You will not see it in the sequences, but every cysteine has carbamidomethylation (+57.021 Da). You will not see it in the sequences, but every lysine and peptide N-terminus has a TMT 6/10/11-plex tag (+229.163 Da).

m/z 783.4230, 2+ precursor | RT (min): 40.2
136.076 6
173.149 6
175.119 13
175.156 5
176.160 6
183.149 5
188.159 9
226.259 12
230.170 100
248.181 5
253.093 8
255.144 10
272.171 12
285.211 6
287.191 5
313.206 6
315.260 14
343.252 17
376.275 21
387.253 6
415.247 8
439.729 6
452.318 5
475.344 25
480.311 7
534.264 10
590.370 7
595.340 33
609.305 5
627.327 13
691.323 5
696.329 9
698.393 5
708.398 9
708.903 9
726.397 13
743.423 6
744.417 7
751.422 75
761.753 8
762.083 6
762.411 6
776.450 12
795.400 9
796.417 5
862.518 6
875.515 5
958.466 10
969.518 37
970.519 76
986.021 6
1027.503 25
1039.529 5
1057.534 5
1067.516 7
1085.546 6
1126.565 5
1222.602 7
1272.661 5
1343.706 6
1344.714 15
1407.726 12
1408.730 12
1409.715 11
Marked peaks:
cleaved tag	230.170
b1+	287.191
y1+	376.275
a2+	387.253
b2+	415.247
y2+	475.344
y3+	590.370
b4-CH4SO+	627.327
b4+	691.323
b5-CH4SO+	726.397
precursor-CH4SO++	751.422
y4+	776.450
y5+	875.515
b6-H2O+	958.466
b7-CH4SO+	1027.503
b8-CH4SO+	1126.565
Leading candidate: GQM[Oxidation]EVWDVK
Match confidence: 90%
Precursor mass error: -0.7 ppm
Intensity explained: 40%
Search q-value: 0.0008
Source protein: Eukaryotic translation initiation factor 2A (EIF2A, Q9BY44)
Residues: 339-347
Organism: Homo sapiens

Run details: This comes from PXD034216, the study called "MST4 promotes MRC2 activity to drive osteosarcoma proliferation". Derived from Homo sapiens. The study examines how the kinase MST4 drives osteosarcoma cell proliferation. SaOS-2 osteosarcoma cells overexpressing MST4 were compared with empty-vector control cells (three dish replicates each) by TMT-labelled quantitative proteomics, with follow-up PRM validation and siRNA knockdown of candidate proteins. The proteins were cleaved with trypsin. Instrument: Orbitrap Fusion; fragmentation: HCD.